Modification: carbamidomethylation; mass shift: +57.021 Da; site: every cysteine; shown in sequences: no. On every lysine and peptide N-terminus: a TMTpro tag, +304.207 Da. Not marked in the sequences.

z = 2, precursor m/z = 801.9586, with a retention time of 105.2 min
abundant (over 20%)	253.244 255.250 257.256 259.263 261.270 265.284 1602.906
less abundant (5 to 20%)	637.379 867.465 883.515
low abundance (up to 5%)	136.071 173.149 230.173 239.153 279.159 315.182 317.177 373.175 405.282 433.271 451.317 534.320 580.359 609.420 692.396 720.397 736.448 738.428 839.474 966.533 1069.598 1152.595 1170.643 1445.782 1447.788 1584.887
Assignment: QTWFVGEK [0.90]
Calculated mass: 1601.9063 Da
Precursor error: -2.3 ppm
Cleavages seen: 7 of 7
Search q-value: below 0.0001
Measured neutral mass: 1601.903 Da
Residues whose order the peaks leave open: none
Labelled peaks:
p 1602.906
y3 637.379
b4 867.465
y5 883.515
b5 966.533
b3 720.397
y4 736.448
b2 534.320
y1 451.317
b1 433.271
y6 1069.598
y7 1170.643
a3 692.396
b7 1152.595
a4 839.474
y2 580.359

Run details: Material from Cricetulus griseus was analysed. Sample conditions: run type: fraction series; strain: CHO-K1 GS; material: cells; extract: tryptic peptides, high pH reversed-phase fraction; fraction: fraction 4. The protease used was trypsin. The measurements were made on timsTOF Pro.